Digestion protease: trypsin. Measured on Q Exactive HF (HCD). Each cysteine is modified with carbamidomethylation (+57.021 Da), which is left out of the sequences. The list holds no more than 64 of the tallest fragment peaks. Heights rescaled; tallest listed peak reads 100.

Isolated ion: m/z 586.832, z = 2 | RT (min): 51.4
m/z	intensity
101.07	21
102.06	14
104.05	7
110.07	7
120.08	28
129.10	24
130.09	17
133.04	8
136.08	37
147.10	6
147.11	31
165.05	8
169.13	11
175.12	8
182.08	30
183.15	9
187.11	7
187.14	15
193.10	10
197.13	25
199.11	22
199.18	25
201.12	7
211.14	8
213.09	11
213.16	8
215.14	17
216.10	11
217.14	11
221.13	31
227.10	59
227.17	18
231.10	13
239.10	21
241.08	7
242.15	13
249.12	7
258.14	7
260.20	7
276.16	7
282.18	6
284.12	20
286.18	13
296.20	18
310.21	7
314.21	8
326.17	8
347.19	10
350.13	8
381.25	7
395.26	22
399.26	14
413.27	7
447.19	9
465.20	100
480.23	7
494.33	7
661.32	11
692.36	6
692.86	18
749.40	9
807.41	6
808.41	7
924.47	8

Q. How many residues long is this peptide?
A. A total of 11 residues.

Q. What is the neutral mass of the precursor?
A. 1171.649 Da, obtained as 2 × (m/z − 1.00728).

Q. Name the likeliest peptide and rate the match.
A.
  LLSVVPVPEGY (99%)

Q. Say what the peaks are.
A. 182.08 y1, 239.10 y2, 465.20 y4, 661.32 y6, 227.17 b2, 314.21 b3, 413.27 b4, 350.13 y3-18, 447.19 y4-18, 296.20 b3-18, 395.26 b4-18, 494.33 b5-18, 199.18 a2, 284.12 internal-PEG, 286.18 internal-SVV, 326.17 internal-VPE, 399.26 internal-LSVV, 102.06 immonium E, 136.08 immonium Y

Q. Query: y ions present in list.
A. y1, y2, y4 and y6.